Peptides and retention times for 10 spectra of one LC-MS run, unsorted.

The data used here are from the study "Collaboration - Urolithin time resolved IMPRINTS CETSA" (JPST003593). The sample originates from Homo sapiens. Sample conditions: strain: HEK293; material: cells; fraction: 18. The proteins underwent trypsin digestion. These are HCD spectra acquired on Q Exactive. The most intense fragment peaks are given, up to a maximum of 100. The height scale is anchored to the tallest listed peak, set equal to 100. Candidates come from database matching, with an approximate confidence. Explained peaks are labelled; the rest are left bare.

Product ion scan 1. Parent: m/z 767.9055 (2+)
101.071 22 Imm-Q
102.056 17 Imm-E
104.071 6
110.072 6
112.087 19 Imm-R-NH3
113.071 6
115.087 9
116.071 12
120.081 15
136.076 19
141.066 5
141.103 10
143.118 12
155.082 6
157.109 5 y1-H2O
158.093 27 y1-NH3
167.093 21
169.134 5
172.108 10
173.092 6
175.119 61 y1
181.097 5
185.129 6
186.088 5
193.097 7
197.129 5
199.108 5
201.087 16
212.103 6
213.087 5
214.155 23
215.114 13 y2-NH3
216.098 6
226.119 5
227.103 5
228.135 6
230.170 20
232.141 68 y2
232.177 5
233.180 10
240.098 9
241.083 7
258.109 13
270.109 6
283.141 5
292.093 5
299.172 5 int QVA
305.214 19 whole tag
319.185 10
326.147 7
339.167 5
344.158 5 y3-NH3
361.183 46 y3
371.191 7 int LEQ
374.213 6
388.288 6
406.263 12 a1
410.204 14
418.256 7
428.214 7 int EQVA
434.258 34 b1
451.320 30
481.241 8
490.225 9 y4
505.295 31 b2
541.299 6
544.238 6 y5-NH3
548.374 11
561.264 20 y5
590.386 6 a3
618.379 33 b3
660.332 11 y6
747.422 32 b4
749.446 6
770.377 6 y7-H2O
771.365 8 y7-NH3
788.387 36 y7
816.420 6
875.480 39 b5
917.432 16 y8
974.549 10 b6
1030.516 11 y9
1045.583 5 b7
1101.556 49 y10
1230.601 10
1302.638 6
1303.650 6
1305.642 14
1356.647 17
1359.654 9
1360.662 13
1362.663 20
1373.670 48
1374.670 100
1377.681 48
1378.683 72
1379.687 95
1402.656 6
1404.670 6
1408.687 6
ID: [TMTpro]-EALEQVAEEGR
Confidence: confident
RT (min): 42.3

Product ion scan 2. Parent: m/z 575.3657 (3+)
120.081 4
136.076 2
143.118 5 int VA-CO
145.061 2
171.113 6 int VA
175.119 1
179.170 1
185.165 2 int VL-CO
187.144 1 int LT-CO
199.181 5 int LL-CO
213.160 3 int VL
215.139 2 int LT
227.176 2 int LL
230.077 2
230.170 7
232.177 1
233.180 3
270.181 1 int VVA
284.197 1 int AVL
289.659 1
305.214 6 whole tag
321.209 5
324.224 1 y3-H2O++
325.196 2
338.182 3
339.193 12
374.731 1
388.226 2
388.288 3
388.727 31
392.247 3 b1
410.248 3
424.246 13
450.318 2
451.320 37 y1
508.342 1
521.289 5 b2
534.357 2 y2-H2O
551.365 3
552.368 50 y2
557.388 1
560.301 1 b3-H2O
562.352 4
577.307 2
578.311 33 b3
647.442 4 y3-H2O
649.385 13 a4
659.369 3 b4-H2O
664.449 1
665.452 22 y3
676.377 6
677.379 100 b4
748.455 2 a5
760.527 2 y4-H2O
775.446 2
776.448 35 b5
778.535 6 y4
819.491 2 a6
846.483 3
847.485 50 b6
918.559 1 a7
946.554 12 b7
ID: [TMTpro]-SEGVVAVLLTK[TMTpro]
Confidence: confident
RT (min): 62.4

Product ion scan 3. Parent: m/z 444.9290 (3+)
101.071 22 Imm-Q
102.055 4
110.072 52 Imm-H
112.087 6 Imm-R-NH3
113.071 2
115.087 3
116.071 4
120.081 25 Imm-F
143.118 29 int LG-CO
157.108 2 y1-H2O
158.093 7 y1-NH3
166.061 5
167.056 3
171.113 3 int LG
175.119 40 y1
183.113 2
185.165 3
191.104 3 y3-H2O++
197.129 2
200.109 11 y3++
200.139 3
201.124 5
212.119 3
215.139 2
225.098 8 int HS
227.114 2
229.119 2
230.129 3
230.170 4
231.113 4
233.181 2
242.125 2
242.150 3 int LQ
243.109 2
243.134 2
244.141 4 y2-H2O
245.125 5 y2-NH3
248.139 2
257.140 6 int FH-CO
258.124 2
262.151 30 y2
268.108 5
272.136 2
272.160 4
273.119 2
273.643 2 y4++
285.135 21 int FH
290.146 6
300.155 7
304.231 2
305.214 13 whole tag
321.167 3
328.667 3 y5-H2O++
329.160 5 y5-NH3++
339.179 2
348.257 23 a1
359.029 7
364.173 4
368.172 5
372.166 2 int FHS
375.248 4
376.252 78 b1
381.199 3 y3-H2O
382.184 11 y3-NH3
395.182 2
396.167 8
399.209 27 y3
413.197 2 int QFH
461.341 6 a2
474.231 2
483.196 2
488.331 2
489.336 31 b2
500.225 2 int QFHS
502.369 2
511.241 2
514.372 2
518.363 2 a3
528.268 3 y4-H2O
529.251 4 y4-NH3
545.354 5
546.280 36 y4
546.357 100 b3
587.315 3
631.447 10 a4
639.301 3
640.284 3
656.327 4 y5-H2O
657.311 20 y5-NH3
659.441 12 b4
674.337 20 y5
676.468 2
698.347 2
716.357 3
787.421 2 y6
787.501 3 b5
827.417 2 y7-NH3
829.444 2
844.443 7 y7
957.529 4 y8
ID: [TMTpro]-ALGLQFHSR
Confidence: confident
RT (min): 38.8

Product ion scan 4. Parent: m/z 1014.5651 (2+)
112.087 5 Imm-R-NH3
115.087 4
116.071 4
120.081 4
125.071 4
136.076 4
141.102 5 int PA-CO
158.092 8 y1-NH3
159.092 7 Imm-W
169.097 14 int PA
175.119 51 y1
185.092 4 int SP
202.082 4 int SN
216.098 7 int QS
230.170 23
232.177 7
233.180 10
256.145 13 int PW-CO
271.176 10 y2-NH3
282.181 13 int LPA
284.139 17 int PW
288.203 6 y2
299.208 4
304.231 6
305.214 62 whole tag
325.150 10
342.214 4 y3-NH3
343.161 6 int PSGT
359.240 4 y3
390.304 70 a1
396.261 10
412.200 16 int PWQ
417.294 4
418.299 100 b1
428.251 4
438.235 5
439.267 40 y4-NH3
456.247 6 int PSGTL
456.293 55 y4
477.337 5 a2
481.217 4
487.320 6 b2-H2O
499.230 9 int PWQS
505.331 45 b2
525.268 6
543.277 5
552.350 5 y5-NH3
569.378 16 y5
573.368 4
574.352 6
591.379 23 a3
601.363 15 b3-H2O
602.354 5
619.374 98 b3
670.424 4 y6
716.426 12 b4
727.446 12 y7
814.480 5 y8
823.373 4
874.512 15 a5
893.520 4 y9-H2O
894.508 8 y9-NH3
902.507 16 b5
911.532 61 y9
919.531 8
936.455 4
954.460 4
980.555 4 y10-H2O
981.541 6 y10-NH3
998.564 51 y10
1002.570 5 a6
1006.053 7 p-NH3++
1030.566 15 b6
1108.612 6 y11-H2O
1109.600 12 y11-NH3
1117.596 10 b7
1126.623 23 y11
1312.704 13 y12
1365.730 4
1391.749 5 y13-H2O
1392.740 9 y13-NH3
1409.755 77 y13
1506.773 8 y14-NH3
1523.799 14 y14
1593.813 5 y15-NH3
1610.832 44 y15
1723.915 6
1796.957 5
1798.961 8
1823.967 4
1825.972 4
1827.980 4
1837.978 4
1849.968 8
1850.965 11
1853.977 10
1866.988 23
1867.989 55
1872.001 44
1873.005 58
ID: [TMTpro]-ISNPWQSPSGTLPALR
Confidence: confident
RT (min): 58.6

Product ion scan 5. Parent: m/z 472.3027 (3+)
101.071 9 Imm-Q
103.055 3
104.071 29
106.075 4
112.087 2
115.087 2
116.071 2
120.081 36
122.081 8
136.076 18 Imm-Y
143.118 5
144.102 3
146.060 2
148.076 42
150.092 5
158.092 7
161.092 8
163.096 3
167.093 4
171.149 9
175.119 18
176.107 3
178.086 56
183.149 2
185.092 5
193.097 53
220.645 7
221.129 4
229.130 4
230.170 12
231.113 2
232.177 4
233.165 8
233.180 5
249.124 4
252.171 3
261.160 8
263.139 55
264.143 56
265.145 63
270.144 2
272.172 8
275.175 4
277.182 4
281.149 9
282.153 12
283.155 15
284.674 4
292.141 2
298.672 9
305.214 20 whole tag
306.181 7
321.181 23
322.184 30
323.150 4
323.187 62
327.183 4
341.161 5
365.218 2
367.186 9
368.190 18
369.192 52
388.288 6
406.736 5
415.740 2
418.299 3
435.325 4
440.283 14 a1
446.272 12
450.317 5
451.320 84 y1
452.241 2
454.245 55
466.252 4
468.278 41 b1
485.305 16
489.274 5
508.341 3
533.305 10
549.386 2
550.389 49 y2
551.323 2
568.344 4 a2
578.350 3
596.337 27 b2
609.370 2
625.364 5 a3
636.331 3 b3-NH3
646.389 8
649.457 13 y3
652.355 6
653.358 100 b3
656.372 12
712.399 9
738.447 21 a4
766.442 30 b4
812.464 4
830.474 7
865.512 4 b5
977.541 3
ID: [TMTpro]-YQGLVVK[TMTpro]
Confidence: confident
RT (min): 47.2

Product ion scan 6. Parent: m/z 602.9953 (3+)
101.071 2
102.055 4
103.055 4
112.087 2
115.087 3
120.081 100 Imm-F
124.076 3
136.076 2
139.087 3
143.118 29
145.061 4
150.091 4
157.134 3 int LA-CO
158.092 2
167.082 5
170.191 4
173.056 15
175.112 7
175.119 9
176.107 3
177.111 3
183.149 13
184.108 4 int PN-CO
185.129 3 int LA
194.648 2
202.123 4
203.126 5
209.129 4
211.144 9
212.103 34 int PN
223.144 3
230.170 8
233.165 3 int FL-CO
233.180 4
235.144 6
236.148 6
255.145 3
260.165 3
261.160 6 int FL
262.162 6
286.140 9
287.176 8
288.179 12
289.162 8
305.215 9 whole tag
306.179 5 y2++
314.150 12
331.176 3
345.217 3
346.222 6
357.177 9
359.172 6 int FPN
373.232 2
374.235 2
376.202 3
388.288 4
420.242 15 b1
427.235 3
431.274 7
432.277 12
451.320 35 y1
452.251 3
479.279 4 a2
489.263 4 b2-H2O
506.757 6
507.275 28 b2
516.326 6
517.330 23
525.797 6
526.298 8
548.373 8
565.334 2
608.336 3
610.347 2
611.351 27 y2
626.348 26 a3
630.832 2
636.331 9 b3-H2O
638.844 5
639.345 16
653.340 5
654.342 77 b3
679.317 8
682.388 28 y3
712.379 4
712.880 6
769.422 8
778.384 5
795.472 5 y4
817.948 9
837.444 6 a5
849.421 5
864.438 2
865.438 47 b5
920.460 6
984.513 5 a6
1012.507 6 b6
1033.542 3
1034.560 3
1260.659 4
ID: [TMTpro]-DSFPNFLAC[Carbamidomethyl]K[TMTpro]
Confidence: confident
RT (min): 60.0

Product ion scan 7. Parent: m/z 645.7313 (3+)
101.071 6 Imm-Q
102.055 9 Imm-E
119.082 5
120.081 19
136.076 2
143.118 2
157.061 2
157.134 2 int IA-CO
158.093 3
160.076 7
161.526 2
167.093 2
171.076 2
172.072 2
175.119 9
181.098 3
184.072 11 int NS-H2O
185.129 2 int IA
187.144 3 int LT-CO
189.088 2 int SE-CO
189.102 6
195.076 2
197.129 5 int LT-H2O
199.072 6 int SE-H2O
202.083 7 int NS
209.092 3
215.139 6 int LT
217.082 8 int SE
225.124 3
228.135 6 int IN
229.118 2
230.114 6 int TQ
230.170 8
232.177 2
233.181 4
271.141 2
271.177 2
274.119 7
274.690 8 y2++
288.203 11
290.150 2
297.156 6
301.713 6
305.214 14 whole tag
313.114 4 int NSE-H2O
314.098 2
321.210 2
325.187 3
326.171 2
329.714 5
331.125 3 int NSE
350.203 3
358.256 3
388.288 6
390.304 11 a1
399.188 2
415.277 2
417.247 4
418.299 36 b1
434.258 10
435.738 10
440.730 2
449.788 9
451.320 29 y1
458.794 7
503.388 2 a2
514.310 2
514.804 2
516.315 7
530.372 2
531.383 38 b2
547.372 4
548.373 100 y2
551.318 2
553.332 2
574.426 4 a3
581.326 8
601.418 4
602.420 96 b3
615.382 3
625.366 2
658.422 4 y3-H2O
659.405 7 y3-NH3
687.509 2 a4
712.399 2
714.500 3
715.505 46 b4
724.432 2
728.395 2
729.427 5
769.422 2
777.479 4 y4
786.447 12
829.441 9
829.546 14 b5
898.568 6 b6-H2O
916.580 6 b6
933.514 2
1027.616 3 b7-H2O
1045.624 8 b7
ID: [TMTpro]-IIAINSELTQPK[TMTpro]
Confidence: confident
RT (min): 56.6

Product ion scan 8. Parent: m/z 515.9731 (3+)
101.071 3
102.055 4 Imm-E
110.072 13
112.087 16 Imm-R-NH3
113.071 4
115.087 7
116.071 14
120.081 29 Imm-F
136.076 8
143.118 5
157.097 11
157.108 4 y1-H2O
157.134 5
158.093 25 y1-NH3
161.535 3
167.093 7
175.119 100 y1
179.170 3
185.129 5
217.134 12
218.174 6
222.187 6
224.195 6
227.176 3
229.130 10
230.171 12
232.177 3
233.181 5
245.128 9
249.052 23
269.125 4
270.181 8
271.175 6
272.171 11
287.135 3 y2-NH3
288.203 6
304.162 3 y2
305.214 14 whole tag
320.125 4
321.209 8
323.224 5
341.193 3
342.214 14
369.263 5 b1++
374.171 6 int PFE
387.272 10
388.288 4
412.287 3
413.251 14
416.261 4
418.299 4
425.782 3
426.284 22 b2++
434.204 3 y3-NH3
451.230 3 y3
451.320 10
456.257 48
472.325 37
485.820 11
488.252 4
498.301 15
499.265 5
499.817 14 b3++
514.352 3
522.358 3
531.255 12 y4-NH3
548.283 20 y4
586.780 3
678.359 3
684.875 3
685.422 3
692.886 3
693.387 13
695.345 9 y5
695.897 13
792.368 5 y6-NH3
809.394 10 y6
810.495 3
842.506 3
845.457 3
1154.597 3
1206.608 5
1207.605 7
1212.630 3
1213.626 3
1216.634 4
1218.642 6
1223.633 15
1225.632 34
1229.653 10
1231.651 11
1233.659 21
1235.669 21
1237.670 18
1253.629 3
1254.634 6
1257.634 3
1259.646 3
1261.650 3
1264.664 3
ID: [TMTpro]-K[TMTpro]NFPFER
Confidence: confident
RT (min): 41.0

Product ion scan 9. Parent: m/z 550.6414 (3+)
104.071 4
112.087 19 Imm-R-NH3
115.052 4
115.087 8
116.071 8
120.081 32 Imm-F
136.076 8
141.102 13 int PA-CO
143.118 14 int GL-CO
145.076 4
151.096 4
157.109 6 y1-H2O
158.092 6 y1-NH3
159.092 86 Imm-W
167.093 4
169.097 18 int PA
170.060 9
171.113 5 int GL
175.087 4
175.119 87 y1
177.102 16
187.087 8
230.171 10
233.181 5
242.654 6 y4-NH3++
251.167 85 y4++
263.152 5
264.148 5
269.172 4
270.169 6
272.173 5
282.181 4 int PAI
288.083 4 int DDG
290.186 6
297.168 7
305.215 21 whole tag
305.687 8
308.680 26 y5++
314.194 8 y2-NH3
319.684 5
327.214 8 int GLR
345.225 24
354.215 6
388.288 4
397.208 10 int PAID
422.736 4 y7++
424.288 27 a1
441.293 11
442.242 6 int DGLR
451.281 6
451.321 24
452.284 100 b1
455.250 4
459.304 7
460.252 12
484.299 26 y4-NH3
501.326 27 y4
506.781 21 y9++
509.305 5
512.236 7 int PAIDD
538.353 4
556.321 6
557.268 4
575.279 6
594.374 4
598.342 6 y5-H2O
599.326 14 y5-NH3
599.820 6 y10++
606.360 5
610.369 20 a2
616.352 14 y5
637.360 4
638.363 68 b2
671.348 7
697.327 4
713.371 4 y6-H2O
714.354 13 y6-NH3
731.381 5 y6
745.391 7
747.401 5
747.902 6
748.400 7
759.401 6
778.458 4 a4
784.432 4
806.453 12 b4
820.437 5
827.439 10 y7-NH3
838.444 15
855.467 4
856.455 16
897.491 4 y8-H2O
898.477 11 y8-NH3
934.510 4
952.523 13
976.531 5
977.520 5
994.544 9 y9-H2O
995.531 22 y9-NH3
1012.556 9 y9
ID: [TMTpro]-FWPAIDDGLRR
Confidence: confident
RT (min): 54.5

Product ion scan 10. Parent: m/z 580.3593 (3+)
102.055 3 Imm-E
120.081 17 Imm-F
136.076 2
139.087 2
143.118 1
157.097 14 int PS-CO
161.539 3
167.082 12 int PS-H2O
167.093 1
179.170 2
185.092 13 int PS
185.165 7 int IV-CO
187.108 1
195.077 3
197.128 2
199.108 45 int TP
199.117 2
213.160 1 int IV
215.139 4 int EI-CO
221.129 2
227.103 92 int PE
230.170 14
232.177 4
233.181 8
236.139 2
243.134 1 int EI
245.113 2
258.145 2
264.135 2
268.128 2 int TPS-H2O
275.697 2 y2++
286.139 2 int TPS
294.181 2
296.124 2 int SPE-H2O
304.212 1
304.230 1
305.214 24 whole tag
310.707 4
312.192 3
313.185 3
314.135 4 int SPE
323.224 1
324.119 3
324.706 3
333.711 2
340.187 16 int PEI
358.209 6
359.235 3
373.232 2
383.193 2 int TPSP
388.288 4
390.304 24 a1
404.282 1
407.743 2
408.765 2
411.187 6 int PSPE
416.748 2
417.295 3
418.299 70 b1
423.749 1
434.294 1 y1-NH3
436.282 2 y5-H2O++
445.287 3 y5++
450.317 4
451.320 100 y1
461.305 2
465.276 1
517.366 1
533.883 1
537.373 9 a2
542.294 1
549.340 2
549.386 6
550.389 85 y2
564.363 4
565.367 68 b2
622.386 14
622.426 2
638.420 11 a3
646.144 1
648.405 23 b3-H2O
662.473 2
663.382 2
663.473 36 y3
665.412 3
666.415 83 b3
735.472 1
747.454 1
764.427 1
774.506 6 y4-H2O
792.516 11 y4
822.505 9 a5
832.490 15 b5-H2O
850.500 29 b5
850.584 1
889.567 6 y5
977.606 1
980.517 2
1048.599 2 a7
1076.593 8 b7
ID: [TMTpro]-LFTPSPEIVK[TMTpro]
Confidence: confident
RT (min): 58.4